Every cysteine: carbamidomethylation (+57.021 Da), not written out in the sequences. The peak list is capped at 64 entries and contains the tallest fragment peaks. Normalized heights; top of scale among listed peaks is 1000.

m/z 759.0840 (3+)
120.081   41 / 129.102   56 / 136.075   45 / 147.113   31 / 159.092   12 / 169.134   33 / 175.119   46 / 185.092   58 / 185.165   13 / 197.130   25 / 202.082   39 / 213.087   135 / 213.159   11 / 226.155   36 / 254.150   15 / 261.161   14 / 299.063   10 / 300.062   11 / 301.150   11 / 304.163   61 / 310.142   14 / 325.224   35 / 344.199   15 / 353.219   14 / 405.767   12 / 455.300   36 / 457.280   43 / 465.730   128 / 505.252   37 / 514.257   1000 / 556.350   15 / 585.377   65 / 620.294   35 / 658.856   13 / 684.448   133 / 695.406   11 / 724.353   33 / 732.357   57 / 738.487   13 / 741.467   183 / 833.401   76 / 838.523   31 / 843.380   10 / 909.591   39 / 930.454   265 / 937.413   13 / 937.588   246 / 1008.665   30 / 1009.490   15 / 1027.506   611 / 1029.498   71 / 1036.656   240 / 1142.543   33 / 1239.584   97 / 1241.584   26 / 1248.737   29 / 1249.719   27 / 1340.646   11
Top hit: KPVFLVGPVVPDPPTGELEER
Est. probability: 0.99
Precursor mass error: +1.8 ppm
Matched intensity: 89%
Bonds covered: 15 of 20
From protein: Glycosyltransferase (LOC101244316, A0A3Q7I495)
Taxon: Solanum lycopersicum
Precursor neutral mass: 2274.230 Da
Fragment annotation: 120.081 immonium F | 169.134 internal PV-CO | 175.119 y1 | 185.092 internal PD-CO | 185.165 internal LV-CO | 197.130 internal PV | 213.087 internal PD | 213.159 internal LV | 226.155 b2 | 254.150 internal VGP | 261.161 internal FL | 304.163 y2 | 310.142 internal PDP | 325.224 b3 | 344.199 internal PVF | 353.219 internal VGPV | 457.280 internal PVFL | 465.730 y8^2 | 505.252 y9-H2O^2 | 514.257 y9^2 | 556.350 internal PVFLV | 585.377 b5 | 620.294 y11^2 | 684.448 b6 | 732.357 y6 | 741.467 b7 | 833.401 y7 | 838.523 b8 | 909.591 a9 | 930.454 y8 | 937.588 b9 | 1008.665 a10 | 1009.490 y9-H2O | 1027.506 y9 | 1036.656 b10 | 1142.543 y10 | 1239.584 y11 | 1248.737 b12

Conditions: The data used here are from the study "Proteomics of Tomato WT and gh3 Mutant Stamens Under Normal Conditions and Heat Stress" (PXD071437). The sample analysed here came from Solanum lycopersicum. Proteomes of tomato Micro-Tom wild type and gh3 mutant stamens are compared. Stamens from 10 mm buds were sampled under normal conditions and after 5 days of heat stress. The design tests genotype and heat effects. enzyme=trypsin. Data were collected on Q Exactive.